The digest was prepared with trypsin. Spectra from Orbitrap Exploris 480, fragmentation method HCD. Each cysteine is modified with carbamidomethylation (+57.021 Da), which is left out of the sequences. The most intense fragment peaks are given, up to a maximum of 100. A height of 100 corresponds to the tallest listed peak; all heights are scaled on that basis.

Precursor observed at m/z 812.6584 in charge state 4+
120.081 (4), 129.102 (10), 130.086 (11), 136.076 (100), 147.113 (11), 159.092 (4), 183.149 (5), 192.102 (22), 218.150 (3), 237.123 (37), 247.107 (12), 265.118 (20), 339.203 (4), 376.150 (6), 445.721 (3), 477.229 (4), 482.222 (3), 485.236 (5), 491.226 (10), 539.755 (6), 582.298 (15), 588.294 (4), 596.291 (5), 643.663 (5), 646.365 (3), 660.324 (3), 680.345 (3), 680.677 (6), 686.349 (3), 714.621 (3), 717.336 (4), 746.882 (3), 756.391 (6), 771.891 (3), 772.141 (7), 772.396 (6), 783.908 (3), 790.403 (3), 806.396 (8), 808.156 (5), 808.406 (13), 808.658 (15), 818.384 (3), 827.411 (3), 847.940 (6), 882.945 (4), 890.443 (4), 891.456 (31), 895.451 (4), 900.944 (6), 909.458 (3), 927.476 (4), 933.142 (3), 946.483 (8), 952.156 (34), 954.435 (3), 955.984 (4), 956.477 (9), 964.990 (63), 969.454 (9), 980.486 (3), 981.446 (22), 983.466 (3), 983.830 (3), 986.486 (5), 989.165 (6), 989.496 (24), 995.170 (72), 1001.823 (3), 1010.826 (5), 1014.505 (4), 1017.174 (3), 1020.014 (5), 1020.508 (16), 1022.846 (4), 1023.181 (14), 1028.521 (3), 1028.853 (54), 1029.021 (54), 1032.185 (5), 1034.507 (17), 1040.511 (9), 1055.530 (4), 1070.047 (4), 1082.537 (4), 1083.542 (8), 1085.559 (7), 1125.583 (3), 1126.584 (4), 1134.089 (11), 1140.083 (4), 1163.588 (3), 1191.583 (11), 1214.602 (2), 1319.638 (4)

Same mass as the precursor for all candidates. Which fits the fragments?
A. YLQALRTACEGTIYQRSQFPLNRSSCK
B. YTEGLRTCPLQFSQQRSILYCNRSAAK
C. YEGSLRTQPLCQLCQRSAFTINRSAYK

B, that is, YTEGLRTCPLQFSQQRSILYCNRSAAK. Totals of matched b and y ions: 4 for A, 34 for B and 6 for C.

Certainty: 99%
Peak annotations: [(136.076, "imm(Y)"), (995.170, "y25 3+"), (964.990, "y16 2+"), (1028.853, "y26 3+"), (1029.021, "y17 2+"), (237.123, "a2"), (952.156, "y24 3+"), (891.456, "y15 2+"), (981.446, "b8"), (265.118, "b2"), (1034.507, "b26 3+"), (1020.508, "y17-NH3 2+"), (808.658, "prec-NH3 4+ M+1"), (808.406, "prec-NH3 4+"), (247.107, "b2-H2O"), (1134.089, "y19 2+"), (1191.583, "b10"), (147.113, "y1"), (130.086, "y1-NH3"), (129.102, "y1-H2O"), (491.226, "b8 2+"), (956.477, "y16-NH3 2+"), (969.454, "y8"), (806.396, "y7"), (1083.542, "b18 2+"), (1085.559, "y18 2+"), (772.141, "y26 4+ M+1"), (772.396, "y26 4+ M+2"), (847.940, "y14 2+"), (756.391, "y19 3+"), (376.150, "b3-H2O"), (539.755, "b9 2+"), (485.236, "y8 2+"), (1010.826, "b25 3+"), (596.291, "b10 2+"), (808.156, "prec-H2O 4+"), (1020.014, "y17-H2O 2+"), (643.663, "y16 3+"), (120.081, "imm(F)"), (1082.537, "y9"), (895.451, "y22 3+"), (1319.638, "b11"), (955.984, "y16-H2O 2+"), (882.945, "y15-NH3 2+"), (339.203, "internal PLQ"), (1140.083, "b19 2+"), (1125.583, "y19-NH3 2+"), (482.222, "b8-H2O 2+"), (783.908, "y13 2+"), (646.365, "y6"), (1163.588, "a10"), (933.142, "y23 3+"), (660.324, "b11 2+"), (771.891, "y26 4+"), (218.150, "y2"), (686.349, "y17 3+")]